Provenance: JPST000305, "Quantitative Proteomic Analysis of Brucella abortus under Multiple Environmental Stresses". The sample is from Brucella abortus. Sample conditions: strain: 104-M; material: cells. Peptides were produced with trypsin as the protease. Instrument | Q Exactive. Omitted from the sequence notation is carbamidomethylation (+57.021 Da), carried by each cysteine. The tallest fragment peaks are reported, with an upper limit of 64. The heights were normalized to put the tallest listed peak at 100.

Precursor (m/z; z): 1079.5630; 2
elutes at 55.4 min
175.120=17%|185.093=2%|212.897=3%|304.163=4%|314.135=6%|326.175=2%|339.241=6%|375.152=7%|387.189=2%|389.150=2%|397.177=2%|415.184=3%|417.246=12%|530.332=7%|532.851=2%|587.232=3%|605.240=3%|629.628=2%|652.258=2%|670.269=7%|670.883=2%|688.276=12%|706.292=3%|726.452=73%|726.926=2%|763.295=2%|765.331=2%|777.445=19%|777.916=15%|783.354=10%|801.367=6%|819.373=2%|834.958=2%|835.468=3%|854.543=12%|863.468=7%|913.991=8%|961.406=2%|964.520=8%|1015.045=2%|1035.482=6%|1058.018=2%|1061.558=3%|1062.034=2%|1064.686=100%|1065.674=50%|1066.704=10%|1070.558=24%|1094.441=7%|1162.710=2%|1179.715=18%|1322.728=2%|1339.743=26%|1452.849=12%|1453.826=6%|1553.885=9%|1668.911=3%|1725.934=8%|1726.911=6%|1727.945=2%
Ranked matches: {"ETTTGDTLCDPLKPVILER": 0.99}
Modifications: only the fixed ones
Chemical formula: C92H156N24O33S
Precursor error: +5.9 ppm
Matched intensity: 76%
Backbone bonds with an ion: 16 of 18
Organism: Brucella abortus
Order not shown by the fragments: P11-L12, P14-V15
Matched peaks: 175.12 [y1 +R] | 304.16 [y2 +E] | 417.25 [y3 +L] | 530.33 [y4 +I] | 726.45 [y6 +PV] | 854.54 [y7 +K] | 1064.69 [y9 +PL] | 532.85 [y9++] | 1179.72 [y10 +D] | 1339.74 [y11 +C] | 1452.85 [y12 +L] | 726.93 [y12++] | 1553.89 [y13 +T] | 777.45 [y13++] | 1668.91 [y14 +D] | 834.96 [y14++] | 1725.93 [y15 +G] | 863.47 [y15++] | 913.99 [y16++ +T] | 964.52 [y17++ +T] | 1015.05 [y18++ +T] | 605.24 [b6] | 706.29 [b7 +T] | 819.37 [b8 +L] | 1094.44 [b10 +CD] | 1322.73 [y11-NH3] | 314.14 [b3-H2O] | 415.18 [b4-H2O] | 587.23 [b6-H2O] | 688.28 [b7-H2O] | 801.37 [b8-H2O] | 961.41 [b9-H2O] | 1070.56 [prec-H2O++] | 326.18 [internal DPL] | 339.24 [internal PLK] | 375.15 [internal TTGD] | 387.19 [internal GDTL] | 389.15 [internal LCD]